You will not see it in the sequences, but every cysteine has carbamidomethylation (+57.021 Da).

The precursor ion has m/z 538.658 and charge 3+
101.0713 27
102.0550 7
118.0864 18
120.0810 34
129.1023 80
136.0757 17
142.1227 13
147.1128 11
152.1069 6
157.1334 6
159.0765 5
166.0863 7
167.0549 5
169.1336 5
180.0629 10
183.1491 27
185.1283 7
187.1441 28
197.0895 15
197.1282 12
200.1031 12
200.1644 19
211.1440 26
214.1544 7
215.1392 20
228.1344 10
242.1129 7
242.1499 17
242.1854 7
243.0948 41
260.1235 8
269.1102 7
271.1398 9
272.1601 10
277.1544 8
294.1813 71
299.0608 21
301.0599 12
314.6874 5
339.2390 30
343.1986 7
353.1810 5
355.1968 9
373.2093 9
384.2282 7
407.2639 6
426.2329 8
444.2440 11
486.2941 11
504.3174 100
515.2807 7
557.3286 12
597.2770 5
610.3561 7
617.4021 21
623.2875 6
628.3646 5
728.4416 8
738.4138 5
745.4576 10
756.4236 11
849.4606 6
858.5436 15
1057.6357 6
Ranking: {"LTSALAAQLQIPIKF": 0.99}
Modifications: none
Formula: C76H128N18O20
Monoisotopic mass: 1612.9552 Da
Share of listed intensity explained: 64%
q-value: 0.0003
Measured neutral mass: 1612.952 Da
Termini: one end was not made by the enzyme
Fragment ions:
101.0713 27 imm(Q)
102.0550 7 ?
118.0864 18 ?
120.0810 34 imm(F)
129.1023 80 ?
136.0757 17 ?
142.1227 13 ?
147.1128 11 ?
152.1069 6 ?
157.1334 6 int. AL-28
159.0765 5 int. SA
166.0863 7 y1
167.0549 5 ?
169.1336 5 ?
180.0629 10 ?
183.1491 27 int. IP-28
185.1283 7 int. AL
187.1441 28 a2
197.0895 15 ?
197.1282 12 b2-18
200.1031 12 int. AQ
200.1644 19 ?
211.1440 26 int. IP
214.1544 7 int. QL-28
215.1392 20 b2
228.1344 10 ?
242.1129 7 int. TSA-18
242.1499 17 int. QL
242.1854 7 int. IK
243.0948 41 ?
260.1235 8 int. TSA
269.1102 7 ?
271.1398 9 int. AAQ
272.1601 10 int. SAL
277.1544 8 y2-17
294.1813 71 y2
299.0608 21 ?
301.0599 12 ?
314.6874 5 ?
339.2390 30 int. PIK
343.1986 7 int. SALA
353.1810 5 ?
355.1968 9 b4-18
373.2093 9 b4
384.2282 7 ?
407.2639 6 y3
426.2329 8 ?
444.2440 11 ?
486.2941 11 b5
504.3174 100 y4
515.2807 7 ?
557.3286 12 b6
597.2770 5 ?
610.3561 7 b7-18
617.4021 21 y5
623.2875 6 ?
628.3646 5 b7
728.4416 8 y6-17
738.4138 5 b8-18
745.4576 10 y6
756.4236 11 b8
849.4606 6 ?
858.5436 15 y7
1057.6357 6 y9

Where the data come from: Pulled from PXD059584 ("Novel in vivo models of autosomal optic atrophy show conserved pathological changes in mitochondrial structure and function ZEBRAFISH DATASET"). The sample is from Danio rerio. Recorded for this sample: material: larval heads. enzyme=trypsin. Acquisition was done on Q Exactive. Processing: isotope clusters collapsed and converted to charge 1; other peaks left as measured.